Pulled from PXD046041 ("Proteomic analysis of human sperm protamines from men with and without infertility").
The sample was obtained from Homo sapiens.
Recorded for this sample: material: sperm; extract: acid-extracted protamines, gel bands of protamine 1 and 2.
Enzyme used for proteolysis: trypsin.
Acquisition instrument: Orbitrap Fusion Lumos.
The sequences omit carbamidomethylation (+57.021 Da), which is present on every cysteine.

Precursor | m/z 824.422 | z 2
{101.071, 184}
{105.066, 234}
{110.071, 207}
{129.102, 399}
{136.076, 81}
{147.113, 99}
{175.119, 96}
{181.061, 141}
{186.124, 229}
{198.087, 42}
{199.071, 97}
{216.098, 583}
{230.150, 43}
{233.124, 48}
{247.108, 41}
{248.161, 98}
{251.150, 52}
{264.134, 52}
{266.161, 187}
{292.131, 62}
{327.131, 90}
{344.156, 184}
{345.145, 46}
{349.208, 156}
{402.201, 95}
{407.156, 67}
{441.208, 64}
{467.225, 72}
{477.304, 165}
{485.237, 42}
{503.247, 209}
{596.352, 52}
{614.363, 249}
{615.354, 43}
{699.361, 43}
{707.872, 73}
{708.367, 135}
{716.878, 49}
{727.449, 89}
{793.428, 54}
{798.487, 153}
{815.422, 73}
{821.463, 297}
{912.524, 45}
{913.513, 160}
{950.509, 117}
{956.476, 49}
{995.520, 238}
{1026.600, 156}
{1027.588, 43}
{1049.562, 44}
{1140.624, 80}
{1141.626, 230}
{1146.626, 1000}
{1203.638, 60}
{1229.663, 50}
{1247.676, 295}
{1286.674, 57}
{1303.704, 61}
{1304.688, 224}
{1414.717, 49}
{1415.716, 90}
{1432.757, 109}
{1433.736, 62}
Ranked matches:
- SQQYDLN[Deamidated]ALHKTTK 99%
PTMs: deamidation on N7; Matched intensity: 55%; Bond coverage: 12 of 13; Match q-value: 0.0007; Protein match: Semenogelin-1 (SEMG1, P04279); Protein positions: 82-95; Order not fixed by the main ion series: S1-Q2
Assigned peaks: 101.071 is imm Q, 110.071 is imm H, 129.102 is y1-H2O, 136.076 is imm Y, 147.113 is y1, 198.087 is b2-H2O, 199.071 is b2-NH3, 216.098 is b2, 230.150 is y2-H2O, 248.161 is y2, 251.150 is internal LH, 264.134 is internal QY-CO, 266.161 is internal HK, 292.131 is internal QY, 327.131 is b3-NH3, 344.156 is b3, 349.208 is y3, 407.156 is internal QYD, 477.304 is y4, 596.352 is y5-H2O, 614.363 is y5, 707.872 is y12-H2O++, 708.367 is y12-NH3++, 716.878 is y12++, 727.449 is y6, 798.487 is y7, 815.422 is precursor-H2O++, 913.513 is y8, 1026.600 is y9, 1141.626 is y10, 1286.674 is y11-H2O, 1304.688 is y11, 1415.716 is y12-NH3, 1432.757 is y12